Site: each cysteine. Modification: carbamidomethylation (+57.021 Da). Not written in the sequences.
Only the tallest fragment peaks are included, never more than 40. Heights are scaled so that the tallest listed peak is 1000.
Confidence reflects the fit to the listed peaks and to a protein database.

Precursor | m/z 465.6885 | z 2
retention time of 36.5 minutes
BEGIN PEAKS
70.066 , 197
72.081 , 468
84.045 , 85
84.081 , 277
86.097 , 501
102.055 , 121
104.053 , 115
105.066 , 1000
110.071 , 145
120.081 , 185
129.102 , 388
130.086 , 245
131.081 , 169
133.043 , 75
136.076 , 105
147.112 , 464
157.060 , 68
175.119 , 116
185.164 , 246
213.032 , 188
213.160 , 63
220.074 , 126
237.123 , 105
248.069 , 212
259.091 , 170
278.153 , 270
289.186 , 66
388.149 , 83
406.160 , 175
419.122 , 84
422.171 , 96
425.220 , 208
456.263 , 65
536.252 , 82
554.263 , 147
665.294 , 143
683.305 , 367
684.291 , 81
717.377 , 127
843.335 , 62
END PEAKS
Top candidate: SCEEFMK, 0.99
Modified residues: only the fixed ones | Elemental formula: C38H59N9O14S2 | Theoretical neutral mass: 929.3623 Da | Error: +0.2 ppm | Bonds covered: 6 of 6 | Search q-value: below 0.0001 | Protein match: Calbindin (Calb1, P12658) | Residues: 99-105 | Species: Mus musculus | Measured neutral mass: 929.362 Da | Residues the ladder does not order: none
Fragment matches: y1 at 147.112 | y2 at 278.153 | y3 at 425.220 | y4 at 554.263 | y5 at 683.305 | y6 at 843.335 | y6++ at 422.171 | b2 at 248.069 | y1-H2O at 129.102 | y1-NH3 at 130.086 | y4-H2O at 536.252 | y5-H2O at 665.294 | a2 at 220.074 | internal EEF-H2O at 388.149 | internal EEF at 406.160 | internal CEE at 419.122 | imm. E-H2O at 84.045 | imm. K-NH3 at 84.081 | imm. E at 102.055 | imm. M at 104.053 | imm. F at 120.081 | imm. C(cam) at 133.043

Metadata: Origin (species): Mus musculus. The study asks how loss of the adaptor protein GRB2 in microglia affects brain development and cerebrospinal fluid homeostasis. Whole brains from control (Grb2 fl/fl) mice and hydrocephalic mice with microglia-specific Grb2 deletion (Cx3cr1-Cre Grb2 fl/fl) were compared by label-free proteomics. Conditions of this sample: material: whole brain; genotype: wild type (Grb2 fl/fl control). The proteins were cleaved with trypsin. Mass spectrometer: Q Exactive Plus. Fragmentation method: HCD.